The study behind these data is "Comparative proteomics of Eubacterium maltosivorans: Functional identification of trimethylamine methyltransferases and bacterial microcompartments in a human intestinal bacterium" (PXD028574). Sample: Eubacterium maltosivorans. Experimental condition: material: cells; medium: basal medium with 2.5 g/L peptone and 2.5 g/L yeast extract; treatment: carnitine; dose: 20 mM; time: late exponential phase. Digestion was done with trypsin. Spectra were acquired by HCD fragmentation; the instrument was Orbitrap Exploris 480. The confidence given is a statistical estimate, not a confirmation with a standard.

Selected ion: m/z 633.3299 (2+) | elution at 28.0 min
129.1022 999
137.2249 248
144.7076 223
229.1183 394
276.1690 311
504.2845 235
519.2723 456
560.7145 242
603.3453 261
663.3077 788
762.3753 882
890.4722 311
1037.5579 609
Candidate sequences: {"VEFKVDEFPR": "fairly high"}
Modified residues: none
Molecular formula: C59H88N14O17
Monoisotopic mass: 1264.6452 Da
Matched intensity: 61%
From protein: Acetyl-CoA acetyltransferase (CPZ25_015195, A0A4V1GMA6)
Organism: Eubacterium maltosivorans
Neutral mass: 1264.645 Da
Order taken from the database: V1-E2, D6-R10
Fragment matches: 762.3753 y6+, 663.3077 y5+, 519.2723 y8++, 229.1183 b2+, 276.1690 internal-FK, 890.4722 y7+, 603.3453 b5+, 504.2845 b4+